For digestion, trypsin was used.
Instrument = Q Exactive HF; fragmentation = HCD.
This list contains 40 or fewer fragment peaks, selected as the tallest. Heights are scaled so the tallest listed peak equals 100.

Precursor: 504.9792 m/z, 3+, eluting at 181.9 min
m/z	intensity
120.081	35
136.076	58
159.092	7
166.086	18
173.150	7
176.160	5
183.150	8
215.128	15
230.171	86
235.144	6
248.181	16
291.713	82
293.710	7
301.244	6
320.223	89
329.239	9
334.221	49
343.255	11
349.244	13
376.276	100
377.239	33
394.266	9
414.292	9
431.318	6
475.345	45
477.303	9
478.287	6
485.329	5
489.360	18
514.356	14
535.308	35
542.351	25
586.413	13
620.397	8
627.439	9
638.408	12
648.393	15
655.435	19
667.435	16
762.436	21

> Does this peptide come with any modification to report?
Yes, specifically a TMT 6/10/11-plex tag on the N-terminus and a TMT 6/10/11-plex tag on K9.

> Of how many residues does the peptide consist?
Length: 9 residues.

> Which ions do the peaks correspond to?
376.276 → y1
475.345 → y2
638.408 → y3
377.239 → b1
478.287 → b2
535.308 → b3
648.393 → b4
762.436 → b5
620.397 → y3-H2O
349.244 → a1
120.081 → immonium F
136.076 → immonium Y
230.171 → whole tag

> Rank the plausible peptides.
[TMT6plex]-FTGINLYVK[TMT6plex] [0.99]